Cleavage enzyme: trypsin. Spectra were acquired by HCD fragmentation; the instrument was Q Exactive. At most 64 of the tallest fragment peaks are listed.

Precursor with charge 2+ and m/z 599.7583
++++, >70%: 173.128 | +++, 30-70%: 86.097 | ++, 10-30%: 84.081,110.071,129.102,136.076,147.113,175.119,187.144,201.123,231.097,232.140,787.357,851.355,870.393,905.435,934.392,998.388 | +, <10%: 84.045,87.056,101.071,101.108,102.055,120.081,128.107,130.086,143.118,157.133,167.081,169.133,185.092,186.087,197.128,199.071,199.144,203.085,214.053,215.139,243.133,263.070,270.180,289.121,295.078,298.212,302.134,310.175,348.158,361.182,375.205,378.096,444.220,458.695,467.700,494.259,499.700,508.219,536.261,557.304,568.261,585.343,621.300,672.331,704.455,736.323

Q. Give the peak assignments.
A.
ion	m/z
a2	173.128
L/I immonium	86.097
b2	201.123
y8-64	934.392
y7	851.355
y7-64	787.357
y2	232.140
y1	175.119
y8	998.388
y5	621.300
y4	508.219
internal M[Oxidation]D	263.070
y6	736.323
y3	361.182
y8-64^2	467.700
E immonium	102.055
y5-64	557.304
internal M[Oxidation]DD	378.096
y8^2	499.700
y6-64	672.331
b3	348.158
y4-64	444.220
E-18 immonium	84.045

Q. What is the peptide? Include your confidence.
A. SIM[Oxidation]DDLM[Oxidation]EGR - 99%

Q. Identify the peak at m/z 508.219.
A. The annotation at m/z 508.219 is y4, which stands for the last 4 residues (MEGR), charge 1+.

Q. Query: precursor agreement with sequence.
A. The m/z calculates to 599.7576, so the error is +1.2 ppm.

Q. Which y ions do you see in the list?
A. y1, y2, y3, y4, y5, y6, y7 and y8.

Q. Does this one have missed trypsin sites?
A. There are none.